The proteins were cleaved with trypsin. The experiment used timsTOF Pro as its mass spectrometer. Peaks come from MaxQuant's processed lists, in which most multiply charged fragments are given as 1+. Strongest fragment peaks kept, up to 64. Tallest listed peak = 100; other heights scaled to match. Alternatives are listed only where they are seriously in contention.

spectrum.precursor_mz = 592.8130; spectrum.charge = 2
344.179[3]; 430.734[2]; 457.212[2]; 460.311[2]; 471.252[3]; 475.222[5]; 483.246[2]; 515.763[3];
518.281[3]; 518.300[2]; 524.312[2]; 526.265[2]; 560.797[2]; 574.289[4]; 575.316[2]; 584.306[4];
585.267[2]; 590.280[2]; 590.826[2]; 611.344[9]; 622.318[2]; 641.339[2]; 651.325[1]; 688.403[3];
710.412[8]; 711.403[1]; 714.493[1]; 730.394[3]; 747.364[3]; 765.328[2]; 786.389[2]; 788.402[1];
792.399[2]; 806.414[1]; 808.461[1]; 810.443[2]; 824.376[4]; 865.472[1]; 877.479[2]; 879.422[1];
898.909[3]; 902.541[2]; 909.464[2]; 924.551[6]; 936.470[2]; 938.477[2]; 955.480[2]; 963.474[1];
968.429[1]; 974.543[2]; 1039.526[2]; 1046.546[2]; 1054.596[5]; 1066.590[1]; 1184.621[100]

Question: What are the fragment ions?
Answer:
611.344: y5
710.412: y6
924.551: y7
475.222: b3
574.289: b4
824.376: b6
518.281: y8-H2O++
457.212: b3-H2O
584.306: precursor-NH3++
1184.621: precursor

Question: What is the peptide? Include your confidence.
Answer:
#1 MEK(hib)VYSTLK: 90%

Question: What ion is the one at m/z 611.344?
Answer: Ion y5 is the peak at m/z 611.344: the last 5 residues (YSTLK), charge 1+.

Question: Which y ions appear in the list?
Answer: y5, y6 and y7.